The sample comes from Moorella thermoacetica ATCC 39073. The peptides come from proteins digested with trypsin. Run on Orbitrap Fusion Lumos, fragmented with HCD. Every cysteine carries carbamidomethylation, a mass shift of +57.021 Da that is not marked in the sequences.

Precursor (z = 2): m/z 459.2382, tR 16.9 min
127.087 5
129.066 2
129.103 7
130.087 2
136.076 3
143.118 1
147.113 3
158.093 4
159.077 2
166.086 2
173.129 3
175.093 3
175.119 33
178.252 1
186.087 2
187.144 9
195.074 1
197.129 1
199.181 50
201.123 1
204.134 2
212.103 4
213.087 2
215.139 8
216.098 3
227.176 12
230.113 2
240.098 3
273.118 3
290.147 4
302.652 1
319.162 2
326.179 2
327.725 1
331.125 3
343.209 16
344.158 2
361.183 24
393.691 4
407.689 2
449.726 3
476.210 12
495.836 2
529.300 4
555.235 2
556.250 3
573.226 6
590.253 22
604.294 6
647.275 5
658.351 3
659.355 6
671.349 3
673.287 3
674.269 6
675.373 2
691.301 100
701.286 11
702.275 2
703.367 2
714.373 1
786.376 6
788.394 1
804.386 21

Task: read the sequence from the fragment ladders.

The uncharged mass of the precursor at m/z 459.2382 (2+) is 916.462 Da.

The y ions, taken from the C-terminus, build up from water plus a proton (19.018):
y1 175.119: +156.101 = R
y2 290.147: +115.028 = D
y3 361.183: +71.036 = A
y4 476.210: +115.027 = D
y5 590.253: +114.043 = N
y6 691.301: +101.048 = T
y7 804.386: +113.085 = L/I
Gap between the last y ion and the whole peptide (MH+): 113.08 = L/I

Record: peptide LLTNDADR, matched; mass 916.461 Da, calculated. The mass differences alone cannot distinguish L from I.

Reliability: 99%
Peak identities:
158.09: y1-NH3
175.12: y1
187.14: int. LT-CO
197.13: int. LT-H2O
199.18: a2
215.14: int. LT
216.10: int. TN
227.18: b2
273.12: y2-NH3
290.15: y2
331.13: int. TND
344.16: y3-NH3
361.18: y3
393.69: y7-H2O^2+
476.21: y4
573.23: y5-NH3
590.25: y5
673.29: y6-H2O
674.27: y6-NH3
691.30: y6
786.38: y7-H2O
804.39: y7